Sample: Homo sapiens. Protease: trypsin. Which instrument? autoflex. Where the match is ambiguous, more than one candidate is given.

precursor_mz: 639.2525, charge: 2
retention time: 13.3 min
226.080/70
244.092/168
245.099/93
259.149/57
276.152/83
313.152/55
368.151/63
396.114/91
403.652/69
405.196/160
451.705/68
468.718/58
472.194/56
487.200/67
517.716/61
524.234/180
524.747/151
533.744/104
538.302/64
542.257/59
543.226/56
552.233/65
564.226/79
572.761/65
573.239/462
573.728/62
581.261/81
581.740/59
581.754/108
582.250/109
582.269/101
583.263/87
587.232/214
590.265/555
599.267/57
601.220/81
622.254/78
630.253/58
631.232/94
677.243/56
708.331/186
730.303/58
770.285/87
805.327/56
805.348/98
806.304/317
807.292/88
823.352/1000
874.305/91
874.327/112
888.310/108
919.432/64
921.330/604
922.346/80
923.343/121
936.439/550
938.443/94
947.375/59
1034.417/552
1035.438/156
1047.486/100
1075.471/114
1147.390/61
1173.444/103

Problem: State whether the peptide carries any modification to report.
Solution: Yes. To report: phosphorylation on S5.

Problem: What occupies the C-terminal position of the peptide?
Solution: K, that is, lysine.

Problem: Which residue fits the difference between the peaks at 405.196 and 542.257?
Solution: Peak-to-peak difference 137.061; matches histidine (H), residue mass 137.059.

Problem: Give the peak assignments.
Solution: 226.080 -> b2-H2O, 244.092 -> b2, 276.152 -> y2, 396.114 -> int(LDS(+79.97)), 403.652 -> y6^2+, 405.196 -> y3, 468.718 -> y8-H3PO4^2+, 517.716 -> y8^2+, 542.257 -> y4, 573.728 -> y9-NH3^2+, 590.265 -> p-H3PO4^2+, 630.253 -> p-H2O^2+, 708.331 -> y6-H3PO4, 806.304 -> y6, 823.352 -> y7-H3PO4, 921.330 -> y7, 936.439 -> y8-H3PO4, 1034.417 -> y8

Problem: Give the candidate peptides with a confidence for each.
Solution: NELDS(+79.97)PHEEK
Reliability: secure, 99%
Other possibilities: nothing close

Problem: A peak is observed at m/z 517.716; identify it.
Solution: The peak at m/z 517.716 comes from y8^2+, that is, the last 8 residues (LDSPHEEK), charge 2+.

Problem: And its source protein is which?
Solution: tRNA methyltransferase 10 homolog A (TRMT10A, Q8TBZ6), residues 314 to 323.

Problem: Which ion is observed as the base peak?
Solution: That's y7-H3PO4 at m/z 823.352, in other words the last 7 residues (DSPHEEK), charge 1+ after loss of phosphoric acid.

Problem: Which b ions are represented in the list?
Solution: b2.